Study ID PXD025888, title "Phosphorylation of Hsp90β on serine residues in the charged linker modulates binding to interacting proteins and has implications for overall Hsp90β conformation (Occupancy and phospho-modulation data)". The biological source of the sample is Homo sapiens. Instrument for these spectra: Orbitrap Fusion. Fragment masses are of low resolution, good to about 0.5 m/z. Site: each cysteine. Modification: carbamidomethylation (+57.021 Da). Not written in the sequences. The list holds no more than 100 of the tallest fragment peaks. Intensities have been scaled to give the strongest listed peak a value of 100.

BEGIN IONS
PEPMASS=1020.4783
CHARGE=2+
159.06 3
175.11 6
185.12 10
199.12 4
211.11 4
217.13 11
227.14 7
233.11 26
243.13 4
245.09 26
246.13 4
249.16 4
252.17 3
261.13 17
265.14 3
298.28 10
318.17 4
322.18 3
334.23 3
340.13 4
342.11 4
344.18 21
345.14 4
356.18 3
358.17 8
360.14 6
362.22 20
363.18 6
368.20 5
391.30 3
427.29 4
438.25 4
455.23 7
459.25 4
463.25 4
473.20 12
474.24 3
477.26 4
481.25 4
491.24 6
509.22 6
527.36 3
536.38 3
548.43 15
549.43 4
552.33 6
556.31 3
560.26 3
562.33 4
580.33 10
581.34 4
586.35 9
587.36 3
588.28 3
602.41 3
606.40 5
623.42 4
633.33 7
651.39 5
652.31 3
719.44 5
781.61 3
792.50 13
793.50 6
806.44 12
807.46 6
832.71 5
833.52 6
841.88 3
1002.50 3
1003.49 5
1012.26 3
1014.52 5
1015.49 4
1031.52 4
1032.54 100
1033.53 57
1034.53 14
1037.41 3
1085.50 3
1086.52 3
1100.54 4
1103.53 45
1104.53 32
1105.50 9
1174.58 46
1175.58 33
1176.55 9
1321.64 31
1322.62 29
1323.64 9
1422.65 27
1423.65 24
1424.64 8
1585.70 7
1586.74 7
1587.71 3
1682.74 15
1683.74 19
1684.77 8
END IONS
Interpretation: DELPYTFAAPESYEELR(+10) [firm, 99%]
Calculated mass: 2038.9399 Da
Precursor error: +1.0 ppm
Cleavages seen: 12 of 16
Organism: Homo sapiens
Measured neutral mass: 2038.942 Da
Explained peaks:
ion	m/z
y1	185.12
a2	217.13
b2-H2O	227.14
b2	245.09
y2	298.28
b3-H2O	340.13
b3	358.17
b4	455.23
y9++	552.33
y4	556.31
y6	806.44
y6 isotope	807.46
y14++	841.88
y8-H2O	1014.52
y8	1032.54
y8 isotope	1033.53
y9-H2O	1085.50
y9	1103.53
y9 isotope	1104.53
y10	1174.58
y10 isotope	1175.58
y11	1321.64
y11 isotope	1322.62
y12	1422.65
y12 isotope	1423.65
y14	1682.74
y14 isotope	1683.74